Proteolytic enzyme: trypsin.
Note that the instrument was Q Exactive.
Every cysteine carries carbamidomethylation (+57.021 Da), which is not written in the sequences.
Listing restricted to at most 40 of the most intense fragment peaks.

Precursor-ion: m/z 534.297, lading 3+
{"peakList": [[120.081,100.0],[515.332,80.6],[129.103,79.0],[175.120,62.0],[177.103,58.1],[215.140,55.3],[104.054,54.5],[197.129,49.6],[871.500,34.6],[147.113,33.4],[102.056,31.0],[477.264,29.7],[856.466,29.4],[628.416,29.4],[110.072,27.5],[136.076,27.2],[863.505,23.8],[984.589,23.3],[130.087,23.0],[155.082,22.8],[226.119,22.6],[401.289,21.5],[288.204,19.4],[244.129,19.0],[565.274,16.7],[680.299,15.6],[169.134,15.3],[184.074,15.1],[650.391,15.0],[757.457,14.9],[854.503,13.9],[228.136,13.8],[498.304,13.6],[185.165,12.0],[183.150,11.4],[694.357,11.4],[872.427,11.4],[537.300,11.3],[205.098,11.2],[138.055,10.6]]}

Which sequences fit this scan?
{"ELMDKLNELNLIR": "confident, 99%"}

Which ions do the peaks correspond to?
515.332 (y4); 175.120 (y1); 215.140 (a2); 104.054 (imm. M); 871.500 (y7); 102.056 (a1); 628.416 (y5); 984.589 (y8); 401.289 (y3); 288.204 (y2); 757.457 (y6); 498.304 (y4-NH3)

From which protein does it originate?
Uncharacterized protein (NCU04059, Q7RZF8), residues 1290 to 1302.